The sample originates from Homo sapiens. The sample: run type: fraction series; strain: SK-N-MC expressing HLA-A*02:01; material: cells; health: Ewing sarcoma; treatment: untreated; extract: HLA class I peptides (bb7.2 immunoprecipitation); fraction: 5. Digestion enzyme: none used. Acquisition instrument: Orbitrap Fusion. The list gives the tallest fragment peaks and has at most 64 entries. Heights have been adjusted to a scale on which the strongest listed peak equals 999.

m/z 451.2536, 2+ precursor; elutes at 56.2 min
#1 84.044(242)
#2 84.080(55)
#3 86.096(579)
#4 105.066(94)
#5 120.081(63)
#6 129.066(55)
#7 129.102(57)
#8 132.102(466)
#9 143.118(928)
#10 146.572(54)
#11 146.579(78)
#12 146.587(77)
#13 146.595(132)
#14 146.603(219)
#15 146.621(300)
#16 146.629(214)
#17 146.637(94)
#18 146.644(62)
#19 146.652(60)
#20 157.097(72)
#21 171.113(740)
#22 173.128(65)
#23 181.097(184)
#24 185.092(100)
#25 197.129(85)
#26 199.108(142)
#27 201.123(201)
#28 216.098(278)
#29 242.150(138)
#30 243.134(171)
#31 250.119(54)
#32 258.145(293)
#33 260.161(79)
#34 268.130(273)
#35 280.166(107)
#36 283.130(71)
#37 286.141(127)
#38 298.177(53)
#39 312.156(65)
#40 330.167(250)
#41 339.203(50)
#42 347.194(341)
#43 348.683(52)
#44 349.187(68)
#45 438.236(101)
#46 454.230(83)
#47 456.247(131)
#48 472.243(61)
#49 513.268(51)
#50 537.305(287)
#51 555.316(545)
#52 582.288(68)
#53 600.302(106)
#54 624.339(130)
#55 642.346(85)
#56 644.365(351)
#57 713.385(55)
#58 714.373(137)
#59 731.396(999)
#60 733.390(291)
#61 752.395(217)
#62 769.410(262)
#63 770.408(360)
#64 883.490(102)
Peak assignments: y_1 +L = 132.102; y_2 +Q = 260.161; y_3 +S = 347.194; y_6 +PTV = 644.365; y_7 +S = 731.396; b_2 +AV = 171.113; b_3 +S = 258.145; b_5 +PT = 456.247; b_6 +V = 555.316; b_7 +S = 642.346; b_8 +Q = 770.408; y_2-H2O = 242.150; y_2-NH3 = 243.134; y_3-NH3 = 330.167; y_7-H2O = 713.385; y_7-NH3 = 714.373; b_5-H2O = 438.236; b_6-H2O = 537.305; b_7-H2O = 624.339; b_8-H2O = 752.395; a_2 = 143.118; internal SP-CO = 157.097; internal TV-CO = 173.128; internal PT-H2O = 181.097; internal SP = 185.092; internal PT = 199.108; internal TV = 201.123; internal SQ = 216.098; internal SPT-H2O = 268.130; internal PTV-H2O = 280.166; internal SPT = 286.141; internal PTV = 298.177; internal PTVSQ = 513.268; immonium Q-NH3 = 84.044; immonium L/I = 86.096
Best candidate: AVSPTVSQL, 99%
Matched intensity: 75%
Order taken from the database: A1-V2, P4-T5